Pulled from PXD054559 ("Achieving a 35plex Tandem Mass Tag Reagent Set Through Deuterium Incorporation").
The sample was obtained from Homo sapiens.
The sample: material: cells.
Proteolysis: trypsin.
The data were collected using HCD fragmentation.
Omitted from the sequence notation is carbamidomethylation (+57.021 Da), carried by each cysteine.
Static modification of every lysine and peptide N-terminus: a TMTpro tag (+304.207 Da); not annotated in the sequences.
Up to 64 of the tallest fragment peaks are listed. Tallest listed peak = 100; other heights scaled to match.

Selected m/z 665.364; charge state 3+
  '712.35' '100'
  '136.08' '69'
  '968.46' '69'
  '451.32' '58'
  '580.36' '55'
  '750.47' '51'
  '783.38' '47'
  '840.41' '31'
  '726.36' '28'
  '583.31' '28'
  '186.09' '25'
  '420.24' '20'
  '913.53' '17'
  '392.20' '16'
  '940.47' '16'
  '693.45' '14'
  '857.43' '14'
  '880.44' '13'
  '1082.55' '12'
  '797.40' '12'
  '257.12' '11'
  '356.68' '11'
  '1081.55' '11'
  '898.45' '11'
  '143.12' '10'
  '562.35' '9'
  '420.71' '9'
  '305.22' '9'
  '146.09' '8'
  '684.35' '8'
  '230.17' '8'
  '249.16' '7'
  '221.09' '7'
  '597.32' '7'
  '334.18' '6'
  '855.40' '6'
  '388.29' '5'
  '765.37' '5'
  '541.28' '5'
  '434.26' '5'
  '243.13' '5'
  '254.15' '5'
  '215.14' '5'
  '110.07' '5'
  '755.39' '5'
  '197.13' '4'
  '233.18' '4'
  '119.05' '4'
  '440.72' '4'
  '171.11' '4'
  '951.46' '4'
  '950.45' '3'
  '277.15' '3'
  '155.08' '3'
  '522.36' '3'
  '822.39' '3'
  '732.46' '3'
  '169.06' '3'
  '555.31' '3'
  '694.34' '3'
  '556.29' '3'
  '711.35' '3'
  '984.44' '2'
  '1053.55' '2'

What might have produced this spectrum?
DYEAGQLYGLEK (prob. 99%)

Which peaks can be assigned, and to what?
| m/z | ion |
|---|---|
| 136.08 | Y immonium |
| 143.12 | int GL-CO |
| 171.11 | int GL |
| 186.09 | int GQ |
| 215.14 | int LE-CO |
| 221.09 | int YG |
| 243.13 | int LE |
| 249.16 | int LY-CO |
| 257.12 | int AGQ |
| 277.15 | int LY |
| 305.22 | whole tag |
| 334.18 | int LYG |
| 420.24 | b1 |
| 451.32 | y1 |
| 555.31 | a2 |
| 562.35 | y2-H2O |
| 580.36 | y2 |
| 583.31 | b2 |
| 684.35 | a3 |
| 693.45 | y3 |
| 694.34 | b3-H2O |
| 712.35 | b3 |
| 732.46 | y4-H2O |
| 750.47 | y4 |
| 755.39 | a4 |
| 765.37 | b4-H2O |
| 783.38 | b4 |
| 822.39 | b5-H2O |
| 840.41 | b5 |
| 913.53 | y5 |
| 940.47 | a6 |
| 950.45 | b6-H2O |
| 951.46 | b6-H2O+i |
| 968.46 | b6 |
| 1053.55 | a7 |
| 1081.55 | b7 |
| 1082.55 | b7+i |

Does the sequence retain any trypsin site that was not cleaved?
No, none.

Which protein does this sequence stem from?
La-related protein 1 (LARP1, Q6PKG0), residues 981 to 992.